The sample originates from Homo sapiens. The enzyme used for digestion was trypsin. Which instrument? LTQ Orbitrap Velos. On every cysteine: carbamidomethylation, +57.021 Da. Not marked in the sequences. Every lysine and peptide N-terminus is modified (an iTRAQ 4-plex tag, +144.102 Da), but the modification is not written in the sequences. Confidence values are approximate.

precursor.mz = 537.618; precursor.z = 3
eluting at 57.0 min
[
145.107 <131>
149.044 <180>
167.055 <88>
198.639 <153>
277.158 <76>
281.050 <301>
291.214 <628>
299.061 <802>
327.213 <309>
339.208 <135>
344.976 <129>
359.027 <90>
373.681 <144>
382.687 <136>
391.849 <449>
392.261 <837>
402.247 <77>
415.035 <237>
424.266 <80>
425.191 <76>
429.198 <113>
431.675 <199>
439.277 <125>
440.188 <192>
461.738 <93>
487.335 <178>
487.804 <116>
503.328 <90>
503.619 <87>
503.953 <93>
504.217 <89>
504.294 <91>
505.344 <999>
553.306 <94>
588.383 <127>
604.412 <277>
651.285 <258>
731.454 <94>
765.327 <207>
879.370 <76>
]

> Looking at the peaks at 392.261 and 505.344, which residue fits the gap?
The two peaks differ by 113.083; this matches leucine or isoleucine (L/I), residue mass 113.084.

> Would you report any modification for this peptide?
Yes, the peptide has phosphorylation on S2.

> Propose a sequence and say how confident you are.
LS[+79.9663]PENNQVLTK
Confidence in the match: secure, 99%

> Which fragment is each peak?
291.214 is y1 +K; 392.261 is y2 +T; 505.344 is y3 +L; 604.412 is y4 +V; 425.191 is b2 +LS[+79.9663]; 651.285 is b4 +PE; 765.327 is b5 +N; 879.370 is b6 +N; 487.335 is y3-18; 327.213 is b2-98; 424.266 is b3-98; 553.306 is b4-98; 145.107 is intact tag